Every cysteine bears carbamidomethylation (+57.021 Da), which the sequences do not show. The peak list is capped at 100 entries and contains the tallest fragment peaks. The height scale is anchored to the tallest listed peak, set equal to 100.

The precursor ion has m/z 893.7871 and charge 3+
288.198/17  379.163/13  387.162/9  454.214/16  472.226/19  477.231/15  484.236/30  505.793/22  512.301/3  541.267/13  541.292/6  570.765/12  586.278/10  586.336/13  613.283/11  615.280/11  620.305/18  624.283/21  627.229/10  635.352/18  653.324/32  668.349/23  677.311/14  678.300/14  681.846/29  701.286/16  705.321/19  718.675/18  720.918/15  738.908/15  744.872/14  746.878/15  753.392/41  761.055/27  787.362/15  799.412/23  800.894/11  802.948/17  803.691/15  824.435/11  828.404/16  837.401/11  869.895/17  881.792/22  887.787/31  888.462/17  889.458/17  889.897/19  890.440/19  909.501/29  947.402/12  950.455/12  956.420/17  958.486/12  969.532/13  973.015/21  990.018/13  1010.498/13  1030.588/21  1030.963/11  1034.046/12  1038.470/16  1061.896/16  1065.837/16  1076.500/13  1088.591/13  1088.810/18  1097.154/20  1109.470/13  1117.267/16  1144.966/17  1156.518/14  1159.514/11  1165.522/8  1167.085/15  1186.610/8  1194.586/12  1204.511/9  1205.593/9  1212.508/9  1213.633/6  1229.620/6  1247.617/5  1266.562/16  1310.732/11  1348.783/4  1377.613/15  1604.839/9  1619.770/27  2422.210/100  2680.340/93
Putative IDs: {"EKPEEESFVEPAWLVQLQHVER": "probable"}
Monoisotopic mass: 2678.3340 Da
Error: +2.0 ppm
Explained intensity: 17%
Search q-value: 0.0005
Ions assigned: b4 = 484.236; b5 = 613.283; y5 = 668.349; b12-NH3++ = 678.300; p-H2O+++ = 887.787; y7 = 909.501; y16++ = 969.532; y17++ = 1034.046; y13 = 1604.839; y20 = 2422.210

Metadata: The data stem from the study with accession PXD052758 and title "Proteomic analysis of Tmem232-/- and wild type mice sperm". The sample material stems from Mus musculus. Sample details: material: sperm from caudal epididymis; time: 8 weeks old; multiplexed genotypes: Tmem232 knockout and wild type. Protein digestion was performed with trypsin. Instrument | timsTOF Pro. These are deconvoluted peaks, so an ion of higher charge, the precursor included, can appear at its 1+ m/z.